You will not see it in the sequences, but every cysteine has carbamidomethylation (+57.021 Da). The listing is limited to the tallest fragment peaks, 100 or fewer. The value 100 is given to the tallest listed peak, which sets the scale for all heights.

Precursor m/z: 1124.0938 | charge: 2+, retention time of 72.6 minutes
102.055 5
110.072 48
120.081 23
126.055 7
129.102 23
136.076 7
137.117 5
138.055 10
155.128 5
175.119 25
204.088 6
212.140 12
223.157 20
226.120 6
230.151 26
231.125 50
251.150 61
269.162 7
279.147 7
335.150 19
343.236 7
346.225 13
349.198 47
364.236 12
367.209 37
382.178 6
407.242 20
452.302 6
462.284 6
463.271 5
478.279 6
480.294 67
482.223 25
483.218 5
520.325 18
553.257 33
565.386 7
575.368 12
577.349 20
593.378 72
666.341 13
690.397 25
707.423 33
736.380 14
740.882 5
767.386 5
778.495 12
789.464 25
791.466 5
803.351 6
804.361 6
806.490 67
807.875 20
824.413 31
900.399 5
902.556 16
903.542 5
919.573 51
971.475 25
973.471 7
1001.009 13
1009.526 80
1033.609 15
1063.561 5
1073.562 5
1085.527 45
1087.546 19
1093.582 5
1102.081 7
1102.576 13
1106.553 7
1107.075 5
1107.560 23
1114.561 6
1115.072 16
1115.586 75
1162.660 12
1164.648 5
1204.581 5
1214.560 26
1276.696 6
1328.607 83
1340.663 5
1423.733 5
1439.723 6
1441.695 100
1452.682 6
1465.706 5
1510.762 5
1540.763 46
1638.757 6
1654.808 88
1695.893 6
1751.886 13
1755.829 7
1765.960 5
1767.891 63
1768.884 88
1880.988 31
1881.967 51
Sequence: TKHLLNVINENFGTLAFCR
Estimated confidence: near certain, 99%
Mods: only the fixed ones
Precursor mass error: +4.5 ppm
Protein match: Methionine aminopeptidase 2 (METAP2, P50579)
Position in protein: 399-417
Organism: Homo sapiens
Measured neutral mass: 2246.173 Da
Annotated peaks: imm. E (102.055); imm. H (110.072); imm. F (120.081); y1+ (175.119); b2-H2O+ (212.140); int. HL-CO (223.157); b2+ (230.151); int. HL (251.150); y2+ (335.150); b3-H2O+ (349.198); int. HLL (364.236); b3+ (367.209); a4+ (452.302); b4-H2O+ (462.284); b4-NH3+ (463.271); int. HLLN (478.279); b4+ (480.294); y3+ (482.223); y4+ (553.257); a5+ (565.386); b5-H2O+ (575.368); b5+ (593.378); y5+ (666.341); b6-NH3+ (690.397); b6+ (707.423); y6+ (767.386); a7+ (778.495); b7-NH3+ (789.464); b7+ (806.490); y7+ (824.413); b8-NH3+ (902.556); b8+ (919.573); y8+ (971.475); y17-NH3++ (1001.009); y17++ (1009.526); b9+ (1033.609); y18++ (1073.562); y9+ (1085.527); precursor-NH3++ (1115.586); b10+ (1162.660); y10+ (1214.560); b11+ (1276.696); y11+ (1328.607); y12+ (1441.695); y13+ (1540.763); y14+ (1654.808); b16+ (1765.960); y15+ (1767.891); y15+ isotope (1768.884); y16+ (1880.988)

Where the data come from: The sample was taken from Homo sapiens. Experimental condition: extract: whole proteome; method: triplex SILAC (light/medium/heavy), basic reversed-phase fractionation, Q Exactive; silac mix: light DMSO, medium lenalidomide 1 uM, heavy lenalidomide 10 uM; fraction: 11. Peptides were produced with trypsin as the protease. These are HCD spectra.